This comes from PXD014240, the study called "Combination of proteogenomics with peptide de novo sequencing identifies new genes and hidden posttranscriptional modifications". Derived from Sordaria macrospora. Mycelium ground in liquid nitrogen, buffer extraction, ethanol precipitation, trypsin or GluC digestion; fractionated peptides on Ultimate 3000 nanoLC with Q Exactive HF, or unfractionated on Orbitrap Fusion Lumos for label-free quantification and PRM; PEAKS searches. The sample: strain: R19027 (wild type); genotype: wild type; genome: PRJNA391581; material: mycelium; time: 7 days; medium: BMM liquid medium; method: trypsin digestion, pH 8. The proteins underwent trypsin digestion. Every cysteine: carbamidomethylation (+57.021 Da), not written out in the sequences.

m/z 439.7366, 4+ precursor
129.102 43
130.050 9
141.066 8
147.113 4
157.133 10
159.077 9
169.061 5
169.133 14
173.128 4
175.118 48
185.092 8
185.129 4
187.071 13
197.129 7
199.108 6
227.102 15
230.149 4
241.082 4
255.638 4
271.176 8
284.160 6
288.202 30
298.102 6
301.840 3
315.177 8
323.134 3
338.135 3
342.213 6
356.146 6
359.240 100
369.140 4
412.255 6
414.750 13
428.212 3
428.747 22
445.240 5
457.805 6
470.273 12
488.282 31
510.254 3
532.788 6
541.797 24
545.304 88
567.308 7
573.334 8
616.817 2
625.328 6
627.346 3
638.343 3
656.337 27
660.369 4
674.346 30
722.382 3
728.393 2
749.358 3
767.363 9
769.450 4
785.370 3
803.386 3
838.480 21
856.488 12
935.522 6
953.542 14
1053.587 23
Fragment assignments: [(359.240, "y3"), (545.304, "y5"), (175.118, "y1"), (488.282, "y4"), (674.346, "y6"), (288.202, "y2"), (541.797, "b10²⁺"), (428.747, "b8²⁺"), (838.480, "b8-H2O"), (227.102, "internal-PE"), (953.542, "b9"), (169.133, "internal-PV-CO"), (187.071, "internal-EG"), (856.488, "b8"), (470.273, "y4-H2O"), (157.133, "internal-AL-CO"), (159.077, "internal-EG-CO"), (185.092, "internal-SP"), (573.334, "b5"), (271.176, "y2-NH3"), (197.129, "internal-PV"), (199.108, "internal-PE-CO"), (356.146, "internal-PEE"), (412.255, "internal-KPVS"), (935.522, "b9-H2O"), (284.160, "internal-PVS"), (532.788, "b10-H2O²⁺"), (342.213, "y3-NH3"), (445.240, "b4"), (169.061, "internal-EG-H2O"), (230.149, "b2"), (769.450, "b7"), (185.129, "internal-AL"), (785.370, "y7-H2O"), (338.135, "internal-PEE-H2O"), (803.386, "y7"), (510.254, "internal-PVSPE"), (428.212, "b4-NH3")]
Top candidate: KTSQKPVSPEEGEALR
Probability correct: 99%
Chemical formula: C74H126N22O27 | Theoretical neutral mass: 1754.9163 Da | Precursor mass error: +0.6 ppm | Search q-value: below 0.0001 | Protein match: RHO1 protein (SMACR_06239, A0A8S8ZPP4) | Residues: 134-149 | Species: Sordaria macrospora | Neutral mass: 1754.917 Da